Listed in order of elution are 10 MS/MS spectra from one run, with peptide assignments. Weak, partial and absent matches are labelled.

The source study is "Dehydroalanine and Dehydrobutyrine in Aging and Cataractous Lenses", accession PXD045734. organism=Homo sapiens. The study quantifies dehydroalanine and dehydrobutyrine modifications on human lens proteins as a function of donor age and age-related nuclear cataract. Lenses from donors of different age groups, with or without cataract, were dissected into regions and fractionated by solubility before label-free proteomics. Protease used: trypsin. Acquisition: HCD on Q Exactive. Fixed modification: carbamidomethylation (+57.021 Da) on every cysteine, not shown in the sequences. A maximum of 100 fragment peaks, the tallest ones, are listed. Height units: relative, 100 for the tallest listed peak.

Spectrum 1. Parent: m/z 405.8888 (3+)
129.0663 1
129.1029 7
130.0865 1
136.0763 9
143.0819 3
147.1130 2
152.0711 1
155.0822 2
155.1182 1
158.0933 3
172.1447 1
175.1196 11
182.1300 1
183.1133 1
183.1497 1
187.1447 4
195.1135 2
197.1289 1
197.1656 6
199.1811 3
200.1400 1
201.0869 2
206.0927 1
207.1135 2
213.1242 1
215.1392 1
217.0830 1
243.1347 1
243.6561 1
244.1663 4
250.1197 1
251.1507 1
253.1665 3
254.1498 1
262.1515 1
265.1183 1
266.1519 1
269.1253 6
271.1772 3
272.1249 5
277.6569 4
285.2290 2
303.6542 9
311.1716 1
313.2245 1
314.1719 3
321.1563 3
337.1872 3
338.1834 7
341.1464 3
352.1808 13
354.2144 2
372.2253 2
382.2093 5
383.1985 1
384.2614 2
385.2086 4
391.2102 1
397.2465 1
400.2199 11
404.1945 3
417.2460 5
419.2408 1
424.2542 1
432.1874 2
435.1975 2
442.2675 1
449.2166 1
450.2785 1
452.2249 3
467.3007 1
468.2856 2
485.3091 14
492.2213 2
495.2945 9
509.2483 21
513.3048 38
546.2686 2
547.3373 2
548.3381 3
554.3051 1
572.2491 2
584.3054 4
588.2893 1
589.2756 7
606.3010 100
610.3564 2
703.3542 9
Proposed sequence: not identified

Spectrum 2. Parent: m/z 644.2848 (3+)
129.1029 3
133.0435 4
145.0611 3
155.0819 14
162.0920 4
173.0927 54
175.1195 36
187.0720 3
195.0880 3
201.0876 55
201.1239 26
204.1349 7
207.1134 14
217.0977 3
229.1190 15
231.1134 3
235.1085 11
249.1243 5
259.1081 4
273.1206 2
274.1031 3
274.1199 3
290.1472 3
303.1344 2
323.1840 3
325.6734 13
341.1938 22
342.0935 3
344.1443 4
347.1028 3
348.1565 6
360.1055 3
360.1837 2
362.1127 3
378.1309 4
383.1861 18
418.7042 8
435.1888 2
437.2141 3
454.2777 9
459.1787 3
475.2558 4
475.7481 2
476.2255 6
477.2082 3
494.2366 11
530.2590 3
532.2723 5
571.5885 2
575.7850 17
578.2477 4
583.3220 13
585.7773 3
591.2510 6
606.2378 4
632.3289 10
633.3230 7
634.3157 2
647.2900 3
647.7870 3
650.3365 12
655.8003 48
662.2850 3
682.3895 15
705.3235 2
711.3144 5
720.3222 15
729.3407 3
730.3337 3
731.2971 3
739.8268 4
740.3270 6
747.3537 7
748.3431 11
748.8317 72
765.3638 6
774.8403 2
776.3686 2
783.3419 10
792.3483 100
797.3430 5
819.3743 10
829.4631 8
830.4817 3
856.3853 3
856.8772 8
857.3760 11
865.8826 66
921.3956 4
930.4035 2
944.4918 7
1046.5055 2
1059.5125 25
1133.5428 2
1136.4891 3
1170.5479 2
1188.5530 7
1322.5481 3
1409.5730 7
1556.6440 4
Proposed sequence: AEFSGECSNLADRGFDR (99%)
Monoisotopic mass: 1929.8275 Da
Peak identities: 133.0435 Imm-C(cam), 145.0611 int. SG, 173.0927 a2, 175.1195 y1, 187.0720 int. GE, 201.0876 b2, 207.1134 int. FS-CO, 217.0977 int. FS-H2O, 235.1085 int. FS, 273.1206 y2-NH3, 274.1031 int. SGE, 290.1472 y2, 325.6734 y5²⁺, 347.1028 int. GEC, 348.1565 b3, 362.1127 int. CSN, 383.1861 y6²⁺, 418.7042 y7²⁺, 435.1888 b4, 437.2141 y3, 476.2255 y4-H2O, 477.2082 y4-NH3, 494.2366 y4, 532.2723 y9²⁺, 575.7850 y10²⁺, 632.3289 y5-H2O, 647.2900 y11-NH3²⁺, 647.7870 y11-NH3²⁺ iso1, 650.3365 y5, 655.8003 y11²⁺, 711.3144 y12-H2O²⁺, 720.3222 y12²⁺, 739.8268 y13-H2O²⁺, 740.3270 y13-H2O²⁺ iso1, 747.3537 y6-H2O, 748.3431 y6-NH3, 748.8317 y13²⁺, 765.3638 y6, 783.3419 y14-H2O²⁺, 792.3483 y14²⁺, 819.3743 y7-NH3, 856.8772 y15-H2O²⁺, 857.3760 y15-NH3²⁺, 865.8826 y15²⁺, 921.3956 y16-H2O²⁺, 930.4035 y16²⁺, 1046.5055 y9-NH3, 1133.5428 y10-NH3
Another precursor seems to contribute: VQDDFVEIHGK, 2+, precursor 643.82. Ions: 204.1349 y2, 341.1938 y3, 454.2777 y4, 583.3220 y5, 682.3895 y6, 829.4631 y7, 944.4918 y8, 1059.5125 y9

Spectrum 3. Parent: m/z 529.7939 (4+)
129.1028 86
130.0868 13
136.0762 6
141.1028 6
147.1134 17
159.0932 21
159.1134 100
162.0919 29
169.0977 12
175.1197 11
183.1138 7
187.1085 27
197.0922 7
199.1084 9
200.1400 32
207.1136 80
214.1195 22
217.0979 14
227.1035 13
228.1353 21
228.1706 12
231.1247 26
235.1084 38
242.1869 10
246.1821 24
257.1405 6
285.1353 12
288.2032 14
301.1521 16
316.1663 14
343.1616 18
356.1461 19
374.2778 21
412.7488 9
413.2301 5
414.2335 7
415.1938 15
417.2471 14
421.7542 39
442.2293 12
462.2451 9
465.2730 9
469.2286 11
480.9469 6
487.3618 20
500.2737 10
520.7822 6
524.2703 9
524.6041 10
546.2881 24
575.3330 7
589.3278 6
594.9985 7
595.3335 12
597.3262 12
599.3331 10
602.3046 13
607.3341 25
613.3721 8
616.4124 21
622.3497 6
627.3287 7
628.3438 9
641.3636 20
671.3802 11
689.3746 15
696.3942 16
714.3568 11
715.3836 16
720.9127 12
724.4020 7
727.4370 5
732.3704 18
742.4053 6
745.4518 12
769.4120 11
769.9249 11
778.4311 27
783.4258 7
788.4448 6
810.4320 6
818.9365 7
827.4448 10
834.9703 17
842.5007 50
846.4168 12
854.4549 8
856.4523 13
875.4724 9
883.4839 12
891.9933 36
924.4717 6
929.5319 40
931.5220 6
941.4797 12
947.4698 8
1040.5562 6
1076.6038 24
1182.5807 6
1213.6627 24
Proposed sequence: FSVNLDVKHFSPEELKVK (99%)
Monoisotopic mass: 2115.1364 Da
Peak identities: 129.1028 y1-H2O, 130.0868 y1-NH3, 147.1134 y1, 159.1134 int. SV-CO, 169.0977 int. SV-H2O, 187.1085 int. SV, 199.1084 int. PE-CO, 200.1400 int. NL-CO, 207.1136 a2, 214.1195 int. VN, 217.0979 b2-H2O, 227.1035 int. PE, 228.1353 int. NL, 228.1706 y2-H2O, 235.1084 b2, 242.1869 int. LK, 246.1821 y2, 257.1405 int. HF-CO, 285.1353 int. HF, 301.1521 int. SVN, 316.1663 b3-H2O, 343.1616 int. NLD, 356.1461 int. PEE, 374.2778 y3, 412.7488 y7-H2O²⁺, 413.2301 int. KHF, 414.2335 int. SVNL, 421.7542 y7²⁺, 442.2293 int. VNLD, 465.2730 y8²⁺, 469.2286 int. PEEL, 480.9469 y12³⁺, 487.3618 y4, 500.2737 int. EELK, 520.7822 b9²⁺, 594.9985 y15³⁺, 595.3335 y15³⁺ iso1, 597.3262 int. PEELK, 607.3341 y10²⁺, 671.3802 y11²⁺, 696.3942 int. PEELKV, 720.9127 y12²⁺, 727.4370 y6-H2O, 745.4518 y6, 778.4311 y13²⁺, 834.9703 y14²⁺, 842.5007 y7, 883.4839 y15-NH3²⁺, 891.9933 y15²⁺, 929.5319 y8, 1040.5562 b9, 1076.6038 y9, 1213.6627 y10

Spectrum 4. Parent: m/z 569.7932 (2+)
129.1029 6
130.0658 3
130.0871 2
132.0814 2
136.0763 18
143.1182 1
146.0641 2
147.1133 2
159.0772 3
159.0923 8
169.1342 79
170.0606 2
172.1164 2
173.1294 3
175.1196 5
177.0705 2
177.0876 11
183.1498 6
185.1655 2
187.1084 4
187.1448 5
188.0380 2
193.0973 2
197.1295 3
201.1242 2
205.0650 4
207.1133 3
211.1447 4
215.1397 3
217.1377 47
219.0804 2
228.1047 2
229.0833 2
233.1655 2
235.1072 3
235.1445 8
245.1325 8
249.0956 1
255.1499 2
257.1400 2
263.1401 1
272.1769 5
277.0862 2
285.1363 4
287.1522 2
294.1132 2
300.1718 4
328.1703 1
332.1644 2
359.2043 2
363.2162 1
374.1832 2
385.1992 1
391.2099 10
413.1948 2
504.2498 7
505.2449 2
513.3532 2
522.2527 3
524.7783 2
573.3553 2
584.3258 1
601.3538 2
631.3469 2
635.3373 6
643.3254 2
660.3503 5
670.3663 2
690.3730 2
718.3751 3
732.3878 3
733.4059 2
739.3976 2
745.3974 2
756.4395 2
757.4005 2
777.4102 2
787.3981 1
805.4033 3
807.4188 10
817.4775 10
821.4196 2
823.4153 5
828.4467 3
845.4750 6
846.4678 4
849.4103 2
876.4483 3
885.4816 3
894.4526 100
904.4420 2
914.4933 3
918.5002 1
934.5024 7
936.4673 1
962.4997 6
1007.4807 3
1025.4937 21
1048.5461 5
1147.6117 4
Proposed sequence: no peptide assigned

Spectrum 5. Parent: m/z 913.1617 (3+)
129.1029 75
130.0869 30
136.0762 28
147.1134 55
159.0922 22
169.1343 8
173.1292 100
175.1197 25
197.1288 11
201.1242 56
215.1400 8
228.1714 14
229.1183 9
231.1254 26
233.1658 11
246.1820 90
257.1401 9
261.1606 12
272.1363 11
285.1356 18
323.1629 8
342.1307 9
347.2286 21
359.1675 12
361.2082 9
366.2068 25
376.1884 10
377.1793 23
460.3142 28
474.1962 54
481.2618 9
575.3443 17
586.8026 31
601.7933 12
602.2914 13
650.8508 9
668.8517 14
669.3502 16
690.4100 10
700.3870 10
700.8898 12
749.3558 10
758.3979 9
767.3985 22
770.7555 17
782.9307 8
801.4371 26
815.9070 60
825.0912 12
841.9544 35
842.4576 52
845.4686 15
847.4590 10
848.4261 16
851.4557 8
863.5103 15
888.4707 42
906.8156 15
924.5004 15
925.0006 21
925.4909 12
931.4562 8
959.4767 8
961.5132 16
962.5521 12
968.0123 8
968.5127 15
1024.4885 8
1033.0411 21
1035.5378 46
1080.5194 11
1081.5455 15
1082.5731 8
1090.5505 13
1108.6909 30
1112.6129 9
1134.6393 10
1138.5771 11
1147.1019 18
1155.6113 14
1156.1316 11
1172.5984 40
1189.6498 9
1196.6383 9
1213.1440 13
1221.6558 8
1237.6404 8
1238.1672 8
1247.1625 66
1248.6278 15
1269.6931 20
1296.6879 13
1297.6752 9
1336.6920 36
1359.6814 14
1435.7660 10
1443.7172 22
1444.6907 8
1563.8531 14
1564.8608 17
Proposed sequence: unknown
Seems to contain ions of: SDRDKFVIFLDVKHFSPEDLTVK, 3+, precursor 912.49. Ions: 147.1134 y1, 246.1820 y2, 347.2286 y3, 359.1675 b3, 460.3142 y4, 474.1962 b4, 575.3443 y5, 602.2914 b5, 749.3558 b6, 801.4371 y7, 848.4261 b7, 888.4707 y8, 961.5132 b8, 1035.5378 y9, 1172.5984 y10, 1221.6558 b10, 1336.6920 b11, 1435.7660 b12, 1563.8531 b13

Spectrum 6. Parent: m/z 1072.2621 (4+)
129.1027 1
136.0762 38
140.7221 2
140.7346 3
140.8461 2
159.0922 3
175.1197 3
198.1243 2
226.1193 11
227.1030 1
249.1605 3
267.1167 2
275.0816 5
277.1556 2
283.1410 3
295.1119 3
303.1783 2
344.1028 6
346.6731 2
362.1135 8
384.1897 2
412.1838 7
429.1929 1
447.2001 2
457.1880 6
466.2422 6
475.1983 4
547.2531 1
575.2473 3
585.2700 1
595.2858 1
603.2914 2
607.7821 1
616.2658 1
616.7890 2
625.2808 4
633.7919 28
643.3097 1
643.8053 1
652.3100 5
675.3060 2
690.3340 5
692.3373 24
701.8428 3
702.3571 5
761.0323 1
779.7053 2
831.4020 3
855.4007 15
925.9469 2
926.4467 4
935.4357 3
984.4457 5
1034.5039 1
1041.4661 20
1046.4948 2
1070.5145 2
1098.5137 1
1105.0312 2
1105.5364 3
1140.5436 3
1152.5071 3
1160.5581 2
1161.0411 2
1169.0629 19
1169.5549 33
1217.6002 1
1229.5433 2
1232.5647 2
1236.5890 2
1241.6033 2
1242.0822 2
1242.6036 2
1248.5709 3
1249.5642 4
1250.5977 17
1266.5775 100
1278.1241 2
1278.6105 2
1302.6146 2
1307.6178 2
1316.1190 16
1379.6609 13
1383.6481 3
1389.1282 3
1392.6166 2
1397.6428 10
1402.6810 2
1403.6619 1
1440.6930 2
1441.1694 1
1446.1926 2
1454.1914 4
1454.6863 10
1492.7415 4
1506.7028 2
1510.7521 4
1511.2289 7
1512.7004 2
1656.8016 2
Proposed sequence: CNSIKVEGGTWAVYERPNFAGYMYILPQGEYPEYQR (99%)
Monoisotopic mass: 4285.0037 Da
Peak identities: 136.0762 Imm-Y, 159.0922 Imm-W, 175.1197 y1, 198.1243 int. PQ-CO, 226.1193 int. PQ, 227.1030 int. PE, 249.1605 int. YI-CO, 267.1167 int. YM-CO, 275.0816 b2, 277.1556 int. YI, 283.1410 int. PQG, 295.1119 int. YM, 303.1783 y2, 344.1028 b3-H2O, 346.6731 y5²⁺, 362.1135 b3, 412.1838 int. PQGE, 447.2001 a4, 457.1880 b4-H2O, 466.2422 y3, 475.1983 b4, 575.2473 int. PQGEY, 585.2700 y9²⁺, 595.2858 y4, 603.2914 b5, 607.7821 b11-H2O²⁺, 616.7890 b11²⁺, 625.2808 y10-NH3²⁺, 633.7919 y10²⁺, 643.3097 b12-H2O²⁺, 643.8053 b12-H2O²⁺ iso1, 652.3100 b12²⁺, 675.3060 y5-NH3, 690.3340 y11²⁺, 692.3373 y5, 701.8428 b13²⁺, 702.3571 b6, 779.7053 b21³⁺, 831.4020 b7, 855.4007 y6, 925.9469 b16²⁺, 926.4467 b16²⁺ iso1, 984.4457 y7, 1041.4661 y8, 1046.4948 b10, 1105.0312 b19²⁺, 1105.5364 b19²⁺ iso1, 1140.5436 b20²⁺, 1152.5071 y9-NH3, 1160.5581 b21-NH3²⁺, 1161.0411 y19-H2O²⁺, 1169.0629 b21²⁺, 1169.5549 b21²⁺ iso1, 1232.5647 b11, 1242.0822 b22-NH3²⁺, 1248.5709 y10-H2O, 1249.5642 y10-NH3, 1250.5977 b22²⁺, 1266.5775 y10, 1316.1190 b23²⁺, 1379.6609 y11, 1389.1282 b24-NH3²⁺, 1397.6428 b24²⁺, 1402.6810 b13, 1454.1914 b25²⁺, 1454.6863 b25²⁺ iso1, 1492.7415 y12

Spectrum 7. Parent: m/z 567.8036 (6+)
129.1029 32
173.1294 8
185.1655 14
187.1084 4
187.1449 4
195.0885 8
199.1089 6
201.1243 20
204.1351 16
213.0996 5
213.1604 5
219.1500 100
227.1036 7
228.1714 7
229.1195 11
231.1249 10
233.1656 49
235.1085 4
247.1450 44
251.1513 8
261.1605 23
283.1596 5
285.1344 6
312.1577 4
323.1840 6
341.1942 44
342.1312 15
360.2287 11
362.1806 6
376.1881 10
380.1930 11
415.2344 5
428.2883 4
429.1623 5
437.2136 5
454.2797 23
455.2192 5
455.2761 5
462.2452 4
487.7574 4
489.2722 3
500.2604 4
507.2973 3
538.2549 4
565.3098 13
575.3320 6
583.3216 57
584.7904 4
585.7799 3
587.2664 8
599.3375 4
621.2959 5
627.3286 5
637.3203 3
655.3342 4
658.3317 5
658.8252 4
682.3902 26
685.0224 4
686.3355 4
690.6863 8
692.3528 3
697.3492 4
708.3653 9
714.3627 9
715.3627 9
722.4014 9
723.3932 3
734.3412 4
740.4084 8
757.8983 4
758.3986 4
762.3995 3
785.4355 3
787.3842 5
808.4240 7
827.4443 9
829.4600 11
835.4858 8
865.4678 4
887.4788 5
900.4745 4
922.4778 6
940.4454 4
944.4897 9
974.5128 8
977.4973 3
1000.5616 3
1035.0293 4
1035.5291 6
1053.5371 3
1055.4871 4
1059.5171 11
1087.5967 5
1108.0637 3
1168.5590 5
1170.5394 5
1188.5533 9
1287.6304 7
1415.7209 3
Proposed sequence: FVIFLDVKHFSPEDLTVKVQDDFVEIHGK (90%)
Monoisotopic mass: 3400.7707 Da
Peak identities: 129.1029 y1-H2O, 173.1294 int. TV-CO, 185.1655 int. VI-CO, 187.1084 y2-NH3, 195.0885 int. HG, 199.1089 int. PE-CO, 201.1243 int. TV, 204.1351 y2, 213.1604 int. VI, 219.1500 a2, 227.1036 int. PE, 228.1714 int. VK, 229.1195 int. LD, 233.1656 int. IF-CO, 235.1085 int. FS, 247.1450 b2, 251.1513 int. IH, 261.1605 int. IF, 283.1596 y5-H2O²⁺, 285.1344 int. HF, 323.1840 y3-H2O, 341.1942 y3, 342.1312 int. PED, 360.2287 b3, 362.1806 int. EIH-H2O, 376.1881 int. FLD, 380.1930 int. EIH, 415.2344 y7²⁺, 428.2883 int. TVKV, 429.1623 int. SPED, 437.2136 int. EIHG, 454.2797 y4, 489.2722 int. IFLD, 500.2604 int. KHFS, 507.2973 b4, 565.3098 y5-H2O, 583.3216 y5, 585.7799 y10-NH3²⁺, 655.3342 int. PEDLTV, 682.3902 y6, 829.4600 y7, 944.4897 y8, 977.4973 y17-H2O²⁺, 1035.0293 y18²⁺, 1035.5291 y18²⁺ iso1, 1059.5171 y9, 1170.5394 y10-NH3

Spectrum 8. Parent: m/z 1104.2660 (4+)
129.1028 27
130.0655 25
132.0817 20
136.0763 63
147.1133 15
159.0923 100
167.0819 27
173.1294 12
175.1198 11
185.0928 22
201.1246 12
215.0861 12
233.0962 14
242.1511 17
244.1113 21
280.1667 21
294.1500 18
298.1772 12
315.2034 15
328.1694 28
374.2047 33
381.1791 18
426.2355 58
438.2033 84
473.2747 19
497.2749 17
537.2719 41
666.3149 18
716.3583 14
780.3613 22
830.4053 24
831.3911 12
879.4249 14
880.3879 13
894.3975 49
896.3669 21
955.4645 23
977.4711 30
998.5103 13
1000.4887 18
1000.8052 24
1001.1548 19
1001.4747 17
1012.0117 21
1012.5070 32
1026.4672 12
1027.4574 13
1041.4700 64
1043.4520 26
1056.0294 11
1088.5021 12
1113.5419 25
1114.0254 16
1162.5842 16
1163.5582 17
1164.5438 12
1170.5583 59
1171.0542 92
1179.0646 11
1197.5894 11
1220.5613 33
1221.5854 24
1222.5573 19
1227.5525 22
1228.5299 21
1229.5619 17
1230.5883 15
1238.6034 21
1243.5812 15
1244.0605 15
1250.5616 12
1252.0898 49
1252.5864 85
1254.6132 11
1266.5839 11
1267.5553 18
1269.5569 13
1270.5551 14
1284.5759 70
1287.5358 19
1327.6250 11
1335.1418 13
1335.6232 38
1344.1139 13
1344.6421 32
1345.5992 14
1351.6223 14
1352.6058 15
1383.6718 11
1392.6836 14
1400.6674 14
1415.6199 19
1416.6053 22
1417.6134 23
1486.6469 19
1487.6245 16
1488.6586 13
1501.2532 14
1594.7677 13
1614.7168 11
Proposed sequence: MTIFEKENFIGRQWEISDDYPSLQAMGWFNNEVGSM[+15.9949]K (99%)
Monoisotopic mass: 4413.0181 Da
Peak identities: 129.1028 y1-H2O, 136.0763 Imm-Y, 147.1133 y1, 159.0923 Imm-W, 167.0819 int. PS-H2O, 173.1294 int. IS-CO, 185.0928 int. PS, 201.1246 int. IS, 215.0861 b2-H2O, 233.0962 b2, 242.1511 int. LQ, 244.1113 int. GW, 280.1667 int. PSL-H2O, 294.1500 y2, 298.1772 int. PSL, 328.1694 b3-H2O, 374.2047 y4-CH4SO, 381.1791 y3, 426.2355 int. PSLQ, 438.2033 y4, 473.2747 y5-CH4SO, 497.2749 int. PSLQA, 537.2719 y5, 666.3149 y6, 716.3583 y7-CH4SO, 780.3613 y7, 830.4053 y8-CH4SO, 879.4249 b7, 894.3975 y8, 955.4645 b15²⁺, 977.4711 y9-CH4SO, 1000.4887 b25³⁺, 1012.0117 b16²⁺, 1012.5070 b16²⁺ iso1, 1041.4700 y9, 1163.5582 y10-CH4SO, 1170.5583 b19²⁺, 1171.0542 b19²⁺ iso1, 1227.5525 y10, 1243.5812 b20-NH3²⁺, 1244.0605 y22-H2O²⁺, 1252.0898 b20²⁺, 1252.5864 b20²⁺ iso1, 1267.5553 y11-NH3, 1284.5759 y11, 1335.1418 b22-H2O²⁺, 1335.6232 b22-NH3²⁺, 1344.1139 b22²⁺, 1351.6223 y12-CH4SO, 1400.6674 b23²⁺, 1415.6199 y12, 1486.6469 y13, 1614.7168 y14

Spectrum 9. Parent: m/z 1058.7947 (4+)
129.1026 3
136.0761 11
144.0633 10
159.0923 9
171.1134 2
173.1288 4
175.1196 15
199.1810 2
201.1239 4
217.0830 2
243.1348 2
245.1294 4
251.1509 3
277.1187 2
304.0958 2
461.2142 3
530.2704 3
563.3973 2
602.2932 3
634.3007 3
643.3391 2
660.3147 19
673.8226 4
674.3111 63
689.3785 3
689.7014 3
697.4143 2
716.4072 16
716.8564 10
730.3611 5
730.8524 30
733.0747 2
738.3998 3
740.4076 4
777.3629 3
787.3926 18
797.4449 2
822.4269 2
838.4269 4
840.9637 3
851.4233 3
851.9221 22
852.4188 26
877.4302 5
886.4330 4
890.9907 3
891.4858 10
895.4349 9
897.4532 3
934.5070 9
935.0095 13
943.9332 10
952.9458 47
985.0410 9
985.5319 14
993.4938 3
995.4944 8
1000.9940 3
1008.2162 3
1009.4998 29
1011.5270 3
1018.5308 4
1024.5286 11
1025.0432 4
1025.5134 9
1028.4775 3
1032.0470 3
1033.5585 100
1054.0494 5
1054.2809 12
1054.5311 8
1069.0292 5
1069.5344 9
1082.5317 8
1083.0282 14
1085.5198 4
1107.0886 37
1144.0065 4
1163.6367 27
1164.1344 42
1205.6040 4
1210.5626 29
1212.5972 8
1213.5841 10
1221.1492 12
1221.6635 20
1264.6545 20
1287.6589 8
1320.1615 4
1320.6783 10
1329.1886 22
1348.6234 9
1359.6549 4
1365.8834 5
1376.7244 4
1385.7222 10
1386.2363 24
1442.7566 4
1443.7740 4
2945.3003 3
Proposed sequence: no peptide assigned

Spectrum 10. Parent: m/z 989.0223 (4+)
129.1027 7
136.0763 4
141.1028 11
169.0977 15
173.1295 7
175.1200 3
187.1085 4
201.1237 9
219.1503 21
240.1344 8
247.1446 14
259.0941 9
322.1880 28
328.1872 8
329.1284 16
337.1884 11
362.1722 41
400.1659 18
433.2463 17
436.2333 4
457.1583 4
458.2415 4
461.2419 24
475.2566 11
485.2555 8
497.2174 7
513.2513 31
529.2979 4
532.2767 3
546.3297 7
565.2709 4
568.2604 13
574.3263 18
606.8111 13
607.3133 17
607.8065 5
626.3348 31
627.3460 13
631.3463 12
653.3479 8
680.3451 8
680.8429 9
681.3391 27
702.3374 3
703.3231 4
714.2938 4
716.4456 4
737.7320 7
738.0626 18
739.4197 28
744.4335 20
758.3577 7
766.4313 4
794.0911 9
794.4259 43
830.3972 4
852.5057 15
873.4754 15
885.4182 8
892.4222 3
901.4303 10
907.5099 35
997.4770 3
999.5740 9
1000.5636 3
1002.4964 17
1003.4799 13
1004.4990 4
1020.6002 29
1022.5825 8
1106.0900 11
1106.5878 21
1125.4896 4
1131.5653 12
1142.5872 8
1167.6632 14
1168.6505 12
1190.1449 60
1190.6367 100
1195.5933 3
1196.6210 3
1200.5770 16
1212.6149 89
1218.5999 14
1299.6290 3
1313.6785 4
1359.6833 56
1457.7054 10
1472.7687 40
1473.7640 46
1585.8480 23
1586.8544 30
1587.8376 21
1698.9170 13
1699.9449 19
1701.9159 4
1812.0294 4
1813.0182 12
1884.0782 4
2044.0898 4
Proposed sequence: FVDVLGLEEESLGSVPAPACALLLLFPLTAQHENFR (99%)
Monoisotopic mass: 3952.0445 Da
Peak identities: 141.1028 int. PA-CO, 169.0977 int. PA, 173.1295 int. SL-CO, 175.1200 y1, 187.1085 int. SV, 201.1237 int. SL, 219.1503 a2, 240.1344 int. APA, 247.1446 b2, 259.0941 int. EE, 322.1880 y2, 328.1872 int. DVL, 329.1284 int. PAC, 337.1884 int. PAPA, 362.1722 b3, 400.1659 int. APAC, 433.2463 a4, 436.2333 y3, 458.2415 int. CALL, 461.2419 b4, 497.2174 int. PAPAC, 513.2513 int. PACAL, 529.2979 y13³⁺, 546.3297 a5, 565.2709 y4, 568.2604 int. PAPACA, 574.3263 b5, 606.8111 y10²⁺, 607.3133 y10²⁺ iso1, 626.3348 int. PACALL, 631.3463 b6, 680.3451 y11²⁺, 680.8429 y11²⁺ iso1, 702.3374 y5, 737.7320 y19³⁺, 738.0626 y19³⁺ iso1, 744.4335 b7, 830.3972 y6, 873.4754 b8, 901.4303 y7, 1106.0900 y19²⁺, 1106.5878 y19²⁺ iso1, 1131.5653 b10, 1190.1449 y21²⁺, 1190.6367 y21²⁺ iso1, 1195.5933 y10-NH3, 1200.5770 b11-H2O, 1212.6149 y10, 1218.5999 b11, 1313.6785 b12-H2O, 1359.6833 y11, 1457.7054 b14-H2O, 1472.7687 y12, 1473.7640 y12 iso1, 1585.8480 y13, 1586.8544 y13 iso1, 1698.9170 y14, 1812.0294 y15